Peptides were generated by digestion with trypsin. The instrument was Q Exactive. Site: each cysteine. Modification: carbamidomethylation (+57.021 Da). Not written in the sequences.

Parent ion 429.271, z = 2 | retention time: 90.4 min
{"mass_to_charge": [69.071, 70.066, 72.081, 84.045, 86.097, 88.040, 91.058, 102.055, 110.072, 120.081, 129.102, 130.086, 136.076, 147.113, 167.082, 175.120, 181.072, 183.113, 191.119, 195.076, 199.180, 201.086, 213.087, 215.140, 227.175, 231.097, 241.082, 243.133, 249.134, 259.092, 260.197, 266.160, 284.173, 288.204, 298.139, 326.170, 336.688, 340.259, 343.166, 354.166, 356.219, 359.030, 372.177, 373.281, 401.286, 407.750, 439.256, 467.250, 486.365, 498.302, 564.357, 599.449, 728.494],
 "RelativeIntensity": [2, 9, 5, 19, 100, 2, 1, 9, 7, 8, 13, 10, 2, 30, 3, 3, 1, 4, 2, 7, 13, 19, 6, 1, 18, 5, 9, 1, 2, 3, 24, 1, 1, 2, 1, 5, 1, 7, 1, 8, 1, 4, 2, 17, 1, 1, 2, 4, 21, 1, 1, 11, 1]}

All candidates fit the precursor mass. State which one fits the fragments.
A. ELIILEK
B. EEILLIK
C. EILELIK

B fits best. In terms of matched b and y ions, the counts are 4 for A, 8 for B and 6 for C.

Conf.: high, 98%
Assignments: 84.045 (imm E-H2O); 86.097 (imm L/I); 102.055 (a(1)); 129.102 (y(1)-H2O); 130.086 (y(1)-NH3); 147.113 (y(1)); 199.180 (internal IL-CO); 215.140 (internal EI-CO); 227.175 (internal IL); 231.097 (a(2)); 241.082 (b(2)-H2O); 243.133 (internal EI); 259.092 (b(2)); 260.197 (y(2)); 340.259 (internal ILL); 354.166 (b(3)-H2O); 356.219 (internal EIL); 372.177 (b(3)); 373.281 (y(3)); 467.250 (b(4)-H2O); 486.365 (y(4)); 599.449 (y(5)); 728.494 (y(6))